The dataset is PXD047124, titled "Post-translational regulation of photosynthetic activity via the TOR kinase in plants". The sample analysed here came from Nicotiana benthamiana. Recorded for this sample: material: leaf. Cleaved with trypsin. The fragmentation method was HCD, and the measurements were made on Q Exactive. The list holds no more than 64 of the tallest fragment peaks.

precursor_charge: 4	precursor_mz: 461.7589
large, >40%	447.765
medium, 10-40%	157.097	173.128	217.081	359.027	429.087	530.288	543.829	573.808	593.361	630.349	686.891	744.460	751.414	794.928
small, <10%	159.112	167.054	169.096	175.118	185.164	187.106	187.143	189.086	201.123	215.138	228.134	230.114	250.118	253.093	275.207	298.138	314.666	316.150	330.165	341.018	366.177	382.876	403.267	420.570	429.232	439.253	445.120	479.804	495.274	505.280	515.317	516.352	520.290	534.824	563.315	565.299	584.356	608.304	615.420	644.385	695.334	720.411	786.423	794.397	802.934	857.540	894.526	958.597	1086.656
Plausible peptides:
  GVVSEIIHDPGRGAPLAR: 99%
PTMs: none
Formula: C80H134N26O24
Calculated monoisotopic mass: 1843.0064 Da
Mass error: +0.0 ppm
Cleavages seen: 10 of 17
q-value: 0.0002
Source protein: 60S ribosomal protein L8-like (LOC104236908, A0A1U7XAY0)
Order not fixed by the main ion series: G1-V2, P10-R12, G13-A17
Interpreted peaks:
| m/z | ion |
|---|---|
| 157.097 | b2+ |
| 159.112 | VS-CO internal |
| 169.096 | AP internal |
| 175.118 | y1+ |
| 187.106 | VS internal |
| 189.086 | SE-CO internal |
| 217.081 | SE internal |
| 253.093 | HD internal |
| 298.138 | VSE-H2O internal |
| 316.150 | VSE internal |
| 330.165 | SEI internal |
| 366.177 | IHD internal |
| 382.876 | y11+++ |
| 420.570 | y12+++ |
| 429.232 | VSEI internal |
| 439.253 | y9-NH3++ |
| 447.765 | y9++ |
| 505.280 | y10++ |
| 530.288 | y15+++ |
| 563.315 | y16+++ |
| 565.299 | y11-NH3++ |
| 573.808 | y11++ |
| 584.356 | y6+ |
| 630.349 | y12++ |
| 686.891 | y13++ |
| 751.414 | y14++ |
| 786.423 | y15-NH3++ |
| 794.928 | y15++ |
| 894.526 | y9+ |